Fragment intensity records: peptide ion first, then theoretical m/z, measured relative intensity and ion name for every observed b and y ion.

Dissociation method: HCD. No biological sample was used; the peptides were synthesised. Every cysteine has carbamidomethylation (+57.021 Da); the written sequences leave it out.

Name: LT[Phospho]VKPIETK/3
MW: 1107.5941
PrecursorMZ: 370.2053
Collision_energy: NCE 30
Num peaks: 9
147.113 32 y1
248.160 33 y2
294.174 8 y5²⁺
358.221 10 y6²⁺
377.203 15 y3
490.287 7 y4
587.340 100 y5
715.435 22 y6
814.503 4 y7

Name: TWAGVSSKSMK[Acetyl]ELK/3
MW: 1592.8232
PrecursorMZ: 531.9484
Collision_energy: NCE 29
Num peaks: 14
147.113 9 y1
260.197 7 y2
288.134 21 b2
453.260 2 y7²⁺
540.292 17 y9²⁺
589.826 5 y10²⁺
618.337 19 y11²⁺
653.855 100 y12²⁺
690.385 2 y5
746.895 7 y13²⁺
777.417 10 y6
905.512 2 y7
992.544 2 y8
1079.577 7 y9

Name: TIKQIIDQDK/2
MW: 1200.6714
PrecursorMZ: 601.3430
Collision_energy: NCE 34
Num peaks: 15
147.113 48 y1
215.139 21 b2
262.140 25 y2
343.234 5 b3
390.198 27 y3
471.293 28 b4
494.277 83 y8²⁺
505.225 64 y4
584.377 10 b5
618.309 68 y5
731.393 96 y6
812.488 5 b7
859.452 70 y7
987.547 100 y8
1055.573 4 b9

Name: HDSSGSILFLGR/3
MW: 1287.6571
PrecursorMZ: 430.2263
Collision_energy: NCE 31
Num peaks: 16
175.119 16 y1
232.140 18 y2
246.650 2 y4²⁺
253.093 16 b2
303.192 1 y5²⁺
340.125 4 b3
345.224 44 y3
427.157 2 b4
475.277 4 y9²⁺
484.179 10 b5
492.293 100 y4
571.211 43 b6
605.377 50 y5
684.295 28 b7
718.461 2 y6
797.379 6 b8